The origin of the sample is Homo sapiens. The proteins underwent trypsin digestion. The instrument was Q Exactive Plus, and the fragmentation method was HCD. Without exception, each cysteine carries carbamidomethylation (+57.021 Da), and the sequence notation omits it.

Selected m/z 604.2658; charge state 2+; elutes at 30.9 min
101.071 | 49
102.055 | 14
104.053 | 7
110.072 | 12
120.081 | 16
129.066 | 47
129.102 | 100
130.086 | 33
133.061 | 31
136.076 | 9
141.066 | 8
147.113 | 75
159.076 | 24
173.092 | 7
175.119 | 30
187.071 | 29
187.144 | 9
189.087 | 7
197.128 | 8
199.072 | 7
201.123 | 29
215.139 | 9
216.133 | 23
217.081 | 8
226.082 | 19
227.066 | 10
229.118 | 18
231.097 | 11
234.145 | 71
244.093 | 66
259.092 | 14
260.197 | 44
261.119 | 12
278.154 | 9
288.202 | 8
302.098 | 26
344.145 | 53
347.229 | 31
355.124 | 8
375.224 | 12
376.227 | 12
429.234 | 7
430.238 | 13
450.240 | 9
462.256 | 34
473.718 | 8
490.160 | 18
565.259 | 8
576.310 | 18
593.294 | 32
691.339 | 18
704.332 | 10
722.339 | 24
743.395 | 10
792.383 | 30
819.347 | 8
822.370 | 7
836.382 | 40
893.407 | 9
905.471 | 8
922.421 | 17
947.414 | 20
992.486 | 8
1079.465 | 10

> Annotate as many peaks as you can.
147.113: y1, 234.145: y2, 347.229: y3, 462.256: y4, 593.294: y5, 722.339: y6, 836.382: y7, 1079.465: y9, 129.066: b2, 244.093: b3, 129.102: y1-H2O, 130.086: y1-NH3, 216.133: y2-H2O, 704.332: y6-H2O, 819.347: y7-NH3, 947.414: y8-NH3, 473.718: y8-H2O^2+, 226.082: b3-H2O, 355.124: b4-NH3, 101.071: a2, 159.076: int(AD-CO), 187.071: int(AD), 201.123: int(IS), 229.118: int(DI), 490.160: int(NEMD), 102.055: Imm-E, 104.053: Imm-M

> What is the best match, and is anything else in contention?
GADQNEMDISK, 0.99

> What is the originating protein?
Nucleosome-remodeling factor subunit BPTF (BPTF, Q12830), residues 1106 to 1116.

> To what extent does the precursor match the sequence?
Error in ppm: -1.3 (calculated m/z 604.2666).

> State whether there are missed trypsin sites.
No site was missed.

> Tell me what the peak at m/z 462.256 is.
The peak at m/z 462.256 comes from y4, that is, the last 4 residues (DISK), charge 1+.